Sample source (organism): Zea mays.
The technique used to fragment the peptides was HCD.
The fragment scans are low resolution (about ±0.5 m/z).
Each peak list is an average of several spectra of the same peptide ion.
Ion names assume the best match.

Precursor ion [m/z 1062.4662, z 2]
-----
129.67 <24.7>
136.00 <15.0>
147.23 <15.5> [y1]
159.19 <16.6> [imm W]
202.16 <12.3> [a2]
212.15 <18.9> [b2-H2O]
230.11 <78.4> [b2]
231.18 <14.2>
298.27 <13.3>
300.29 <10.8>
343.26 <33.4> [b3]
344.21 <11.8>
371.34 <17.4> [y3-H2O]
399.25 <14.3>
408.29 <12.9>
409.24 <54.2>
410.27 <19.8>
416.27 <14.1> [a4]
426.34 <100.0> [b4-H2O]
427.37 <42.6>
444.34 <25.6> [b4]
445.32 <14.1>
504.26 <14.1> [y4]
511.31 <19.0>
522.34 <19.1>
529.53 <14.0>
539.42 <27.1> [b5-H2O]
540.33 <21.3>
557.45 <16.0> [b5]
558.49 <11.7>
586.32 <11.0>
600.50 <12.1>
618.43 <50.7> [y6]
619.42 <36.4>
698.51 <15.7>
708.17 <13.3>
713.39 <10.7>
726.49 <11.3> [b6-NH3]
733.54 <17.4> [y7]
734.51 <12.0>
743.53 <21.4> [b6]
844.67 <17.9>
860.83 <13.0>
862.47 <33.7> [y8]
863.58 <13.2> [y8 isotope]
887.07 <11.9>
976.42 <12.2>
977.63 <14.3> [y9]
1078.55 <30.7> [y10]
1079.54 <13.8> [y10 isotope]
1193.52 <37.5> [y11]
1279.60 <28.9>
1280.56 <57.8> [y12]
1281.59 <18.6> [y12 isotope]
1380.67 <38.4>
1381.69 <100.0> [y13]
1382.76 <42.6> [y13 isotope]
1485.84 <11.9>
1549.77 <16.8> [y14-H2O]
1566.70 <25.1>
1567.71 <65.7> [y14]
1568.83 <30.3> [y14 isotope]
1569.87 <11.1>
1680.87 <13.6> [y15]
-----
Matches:
  DNLTLWTSDTN(+0.98)EDGGDEIK (0.99)
Monoisotopic mass: 2122.9179 Da; Share of listed intensity explained: 61%; Protein: 14-3-3-like protein (P29306); Stretches of unproven order: D1-N2, D16-I18